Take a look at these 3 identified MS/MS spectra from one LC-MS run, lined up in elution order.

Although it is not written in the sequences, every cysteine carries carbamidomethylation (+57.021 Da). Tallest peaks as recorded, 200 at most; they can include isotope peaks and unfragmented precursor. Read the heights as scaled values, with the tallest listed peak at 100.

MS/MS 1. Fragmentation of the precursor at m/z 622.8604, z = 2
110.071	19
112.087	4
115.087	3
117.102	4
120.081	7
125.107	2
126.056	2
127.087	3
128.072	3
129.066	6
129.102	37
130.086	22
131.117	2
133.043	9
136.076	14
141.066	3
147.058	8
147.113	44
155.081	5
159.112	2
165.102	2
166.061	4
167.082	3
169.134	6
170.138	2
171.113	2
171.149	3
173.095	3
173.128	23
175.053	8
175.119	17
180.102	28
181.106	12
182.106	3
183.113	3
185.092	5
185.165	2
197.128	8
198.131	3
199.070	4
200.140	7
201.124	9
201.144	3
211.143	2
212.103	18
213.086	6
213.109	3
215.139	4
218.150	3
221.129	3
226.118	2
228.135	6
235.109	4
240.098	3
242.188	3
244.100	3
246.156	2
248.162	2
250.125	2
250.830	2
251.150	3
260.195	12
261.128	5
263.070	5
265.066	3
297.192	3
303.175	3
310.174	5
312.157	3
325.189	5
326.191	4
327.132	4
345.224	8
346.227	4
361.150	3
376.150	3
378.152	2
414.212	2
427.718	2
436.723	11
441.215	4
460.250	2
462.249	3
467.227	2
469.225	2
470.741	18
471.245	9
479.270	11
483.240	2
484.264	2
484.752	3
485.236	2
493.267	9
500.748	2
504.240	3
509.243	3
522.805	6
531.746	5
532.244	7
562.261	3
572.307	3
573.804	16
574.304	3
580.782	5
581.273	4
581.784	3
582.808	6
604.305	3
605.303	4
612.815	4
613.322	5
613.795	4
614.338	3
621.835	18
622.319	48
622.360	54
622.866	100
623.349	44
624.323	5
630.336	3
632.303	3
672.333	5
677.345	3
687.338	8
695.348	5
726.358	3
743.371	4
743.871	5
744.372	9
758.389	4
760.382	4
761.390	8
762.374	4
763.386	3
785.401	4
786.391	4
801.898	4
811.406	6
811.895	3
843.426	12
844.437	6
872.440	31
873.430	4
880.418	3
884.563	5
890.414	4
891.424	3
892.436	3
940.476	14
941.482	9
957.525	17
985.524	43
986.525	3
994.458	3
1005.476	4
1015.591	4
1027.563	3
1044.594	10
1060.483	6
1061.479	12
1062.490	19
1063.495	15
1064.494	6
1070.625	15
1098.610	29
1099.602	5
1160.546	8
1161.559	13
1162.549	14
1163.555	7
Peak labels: 147.11 [y1]; 260.20 [y2]; 884.56 [y7]; 1044.59 [y8]; 522.81 [y8^2+]; 201.12 [b2]; 361.15 [b3]; 630.34 [b5]; 758.39 [b6]; 872.44 [b7]; 436.72 [b7^2+]; 985.52 [b8]; 493.27 [b8^2+]; 1098.61 [b9]; 129.10 [y1-H2O]; 130.09 [y1-NH3]; 242.19 [y2-H2O]; 1027.56 [y8-NH3]; 183.11 [b2-H2O]; 613.32 [b5-NH3]; 427.72 [b7-H2O^2+]; 484.26 [b8-H2O^2+]; 484.75 [b8-NH3^2+]; 173.13 [a2]; 957.53 [a8]; 614.34 [prec-NH3^2+]; 112.09 [imm(R-NH3)]; 133.04 [imm(C(cam))]; 986.53 [b8 isotope]
Rank 1: SLCLRQNLIK, very strong, 99%
Chemical formula: C53H97N17O15S
Cleavages seen: 7 of 9
From protein: Protein phosphatase 1 regulatory subunit 7 (Ppp1r7, Q3UM45)
Observed mass: 1243.706 Da

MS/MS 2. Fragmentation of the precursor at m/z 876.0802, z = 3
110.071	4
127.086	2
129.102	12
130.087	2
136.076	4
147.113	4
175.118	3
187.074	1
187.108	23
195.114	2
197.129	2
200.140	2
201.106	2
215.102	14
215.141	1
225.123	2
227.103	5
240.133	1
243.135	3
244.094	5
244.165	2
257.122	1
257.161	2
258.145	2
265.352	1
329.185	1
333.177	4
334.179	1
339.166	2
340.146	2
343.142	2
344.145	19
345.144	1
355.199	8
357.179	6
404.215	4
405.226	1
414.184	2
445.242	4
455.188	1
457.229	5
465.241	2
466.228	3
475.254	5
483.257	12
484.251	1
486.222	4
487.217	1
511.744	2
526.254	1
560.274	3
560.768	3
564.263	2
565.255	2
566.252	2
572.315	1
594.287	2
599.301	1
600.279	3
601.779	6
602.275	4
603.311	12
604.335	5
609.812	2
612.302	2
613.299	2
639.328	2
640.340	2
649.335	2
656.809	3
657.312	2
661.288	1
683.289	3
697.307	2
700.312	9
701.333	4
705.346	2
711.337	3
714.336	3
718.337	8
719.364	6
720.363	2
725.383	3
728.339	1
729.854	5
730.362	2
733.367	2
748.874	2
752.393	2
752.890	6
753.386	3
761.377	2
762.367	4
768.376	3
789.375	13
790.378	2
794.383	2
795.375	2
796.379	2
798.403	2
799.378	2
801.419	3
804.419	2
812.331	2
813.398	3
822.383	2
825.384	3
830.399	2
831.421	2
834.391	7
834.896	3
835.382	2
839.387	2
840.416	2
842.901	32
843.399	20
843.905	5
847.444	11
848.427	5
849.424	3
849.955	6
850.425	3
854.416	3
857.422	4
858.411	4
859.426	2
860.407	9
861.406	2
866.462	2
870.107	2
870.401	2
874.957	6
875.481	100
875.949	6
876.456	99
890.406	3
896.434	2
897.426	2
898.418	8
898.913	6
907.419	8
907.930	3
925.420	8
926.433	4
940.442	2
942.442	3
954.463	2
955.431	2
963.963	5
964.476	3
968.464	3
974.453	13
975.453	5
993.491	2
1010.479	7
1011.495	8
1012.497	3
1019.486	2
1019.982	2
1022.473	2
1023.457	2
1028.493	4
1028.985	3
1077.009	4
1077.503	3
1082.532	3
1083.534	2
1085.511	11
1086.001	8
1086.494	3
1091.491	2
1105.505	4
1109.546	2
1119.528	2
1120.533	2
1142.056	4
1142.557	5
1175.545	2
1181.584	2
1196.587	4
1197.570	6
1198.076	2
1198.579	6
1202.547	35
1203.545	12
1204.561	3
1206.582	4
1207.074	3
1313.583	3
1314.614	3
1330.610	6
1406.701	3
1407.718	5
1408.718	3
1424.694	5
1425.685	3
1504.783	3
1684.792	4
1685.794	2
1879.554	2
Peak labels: 147.11 [y1]; 333.18 [y3]; 404.22 [y4]; 475.25 [y5]; 603.31 [y7]; 718.34 [y8]; 789.38 [y9]; 860.41 [y10]; 974.45 [y11]; 1105.51 [y12]; 1202.55 [y13]; 601.78 [y13^2+]; 1330.61 [y14]; 729.85 [y15^2+]; 794.38 [y16^2+]; 1684.79 [y17]; 842.90 [y17^2+]; 907.42 [y18^2+]; 963.96 [y19^2+]; 1028.49 [y20^2+]; 1085.51 [y21^2+]; 1142.06 [y22^2+]; 1206.58 [y23^2+]; 215.10 [b2]; 344.15 [b3]; 457.23 [b4]; 700.31 [b6]; 813.40 [b7]; 942.44 [b8]; 1424.69 [b12]; 761.38 [b13^2+]; 129.10 [y1-H2O]; 130.09 [y1-NH3]; 258.15 [y2-H2O]; 1313.58 [y14-NH3]; 656.81 [y14-H2O^2+]; 834.39 [y17-NH3^2+]; 898.42 [y18-H2O^2+]; 1019.49 [y20-H2O^2+]; 1197.57 [y23-H2O^2+]; 683.29 [b6-NH3]; 796.38 [b7-NH3]; 925.42 [b8-NH3]; 1022.47 [b9-NH3]; 187.11 [a2]; 870.40 [prec-NH3^3+]; 215.14 [internal-EL-CO]; 225.12 [internal-EL-H2O]; 227.10 [internal-EP]; 243.14 [internal-EL]; 244.09 [internal-NE]; 257.16 [internal-KQ]; 339.17 [internal-ELN-H2O]; 343.14 [internal-PMN]; 355.20 [internal-PEK]; 357.18 [internal-ELN]; 483.26 [internal-PEKQ]; 486.22 [internal-ELNE]; 334.18 [y3 isotope]; 657.31 [y14-H2O^2+ isotope]; 730.36 [y15^2+ isotope]; 790.38 [y9 isotope]; 834.90 [y17-NH3^2+ isotope]; 843.40 [y17^2+ isotope]; 843.91 [y17^2+ 2nd isotope]; 861.41 [y10 isotope]; 898.91 [y18-H2O^2+ isotope]; 975.45 [y11 isotope]; 1019.98 [y20-H2O^2+ isotope]; 1142.56 [y22^2+ isotope]; 1198.08 [y23-H2O^2+ isotope]; 1198.58 [y23-H2O^2+ 2nd isotope]; 1203.55 [y13 isotope]; 1207.07 [y23^2+ isotope]; 1425.69 [b12 isotope]; 1685.79 [y17 isotope]
Rank 1: DVELNELEPEKQPMNAADGAAAGEK, very strong, 99%
Chemical formula: C109H176N30O43S
Cleavages seen: 21 of 24
From protein: Amino acid transporter heavy chain SLC3A2 (Slc3a2, P10852)
Observed mass: 2625.219 Da

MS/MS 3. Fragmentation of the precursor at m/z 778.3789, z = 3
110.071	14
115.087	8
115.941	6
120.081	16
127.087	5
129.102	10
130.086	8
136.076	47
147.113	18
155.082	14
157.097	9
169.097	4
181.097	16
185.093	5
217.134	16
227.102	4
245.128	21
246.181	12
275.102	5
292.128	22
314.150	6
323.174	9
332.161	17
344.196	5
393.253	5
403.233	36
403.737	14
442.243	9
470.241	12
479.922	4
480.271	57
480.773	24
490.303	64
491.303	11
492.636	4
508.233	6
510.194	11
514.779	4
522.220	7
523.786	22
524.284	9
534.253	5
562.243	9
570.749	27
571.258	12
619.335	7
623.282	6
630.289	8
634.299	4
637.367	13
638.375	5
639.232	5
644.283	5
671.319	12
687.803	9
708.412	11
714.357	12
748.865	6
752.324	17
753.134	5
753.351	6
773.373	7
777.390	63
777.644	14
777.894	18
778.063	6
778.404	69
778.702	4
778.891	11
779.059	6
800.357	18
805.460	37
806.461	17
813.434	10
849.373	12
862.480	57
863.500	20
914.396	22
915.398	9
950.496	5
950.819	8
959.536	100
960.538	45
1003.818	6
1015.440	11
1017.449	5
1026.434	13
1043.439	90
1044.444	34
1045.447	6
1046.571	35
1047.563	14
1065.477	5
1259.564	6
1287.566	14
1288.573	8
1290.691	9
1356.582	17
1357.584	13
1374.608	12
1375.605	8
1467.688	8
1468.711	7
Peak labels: 147.11 [y1]; 246.18 [y2]; 393.25 [y3]; 490.30 [y4]; 637.37 [y5]; 708.41 [y6]; 805.46 [y7]; 403.23 [y7^2+]; 862.48 [y8]; 959.54 [y9]; 480.27 [y9^2+]; 1046.57 [y10]; 523.79 [y10^2+]; 1290.69 [y12]; 292.13 [b2]; 534.25 [b4]; 671.32 [b5]; 800.36 [b6]; 914.40 [b7]; 1043.44 [b8]; 522.22 [b8^2+]; 570.75 [b9^2+]; 1287.57 [b10]; 644.28 [b10^2+]; 1374.61 [b11]; 687.80 [b11^2+]; 129.10 [y1-H2O]; 130.09 [y1-NH3]; 514.78 [y10-H2O^2+]; 275.10 [b2-NH3]; 1026.43 [b8-NH3]; 562.24 [b9-NH3^2+]; 1356.58 [b11-H2O]; 1259.56 [a10]; 127.09 [internal-PG-CO]; 155.08 [internal-PG]; 157.10 [internal-SP-CO]; 169.10 [internal-PA]; 185.09 [internal-SP]; 217.13 [internal-PF-CO]; 227.10 [internal-EP]; 245.13 [internal-PF]; 314.15 [internal-PFS-H2O]; 323.17 [internal-PGPA]; 332.16 [internal-PFS]; 344.20 [internal-PFV]; 470.24 [internal-PGPAF]; 510.19 [internal-EHEN]; 110.07 [imm(H)]; 120.08 [imm(F)]; 136.08 [imm(Y)]; 403.74 [y7^2+ isotope]; 480.77 [y9^2+ isotope]; 491.30 [y4 isotope]; 524.28 [y10^2+ isotope]; 638.38 [y5 isotope]; 806.46 [y7 isotope]; 915.40 [b7 isotope]; 960.54 [y9 isotope]; 1044.44 [b8 isotope]; 1045.45 [b8 2nd isotope]; 1288.57 [b10 isotope]; 1357.58 [b11-H2O isotope]; 1375.61 [b11 isotope]
Rank 1: YQLEHENEPFSPGPAFPFVK, very strong, 99%
Chemical formula: C111H153N25O31
Cleavages seen: 17 of 19
Observed mass: 2332.115 Da

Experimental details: Species listed for the study: Homo sapiens and Mus musculus. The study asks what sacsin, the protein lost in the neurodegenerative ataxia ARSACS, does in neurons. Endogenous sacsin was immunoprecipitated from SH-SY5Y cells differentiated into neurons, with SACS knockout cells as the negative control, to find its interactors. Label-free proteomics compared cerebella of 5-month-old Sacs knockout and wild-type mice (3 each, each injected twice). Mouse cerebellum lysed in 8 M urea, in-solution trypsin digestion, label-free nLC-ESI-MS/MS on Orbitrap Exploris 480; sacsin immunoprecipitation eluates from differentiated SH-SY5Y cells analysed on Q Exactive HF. Experimental condition: strain: C57BL/6; material: cerebellum; genotype: wild type; extract: whole tissue lysate (8 M urea); method: Orbitrap Exploris 480. Digestion was done with trypsin. The fragmentation method was HCD.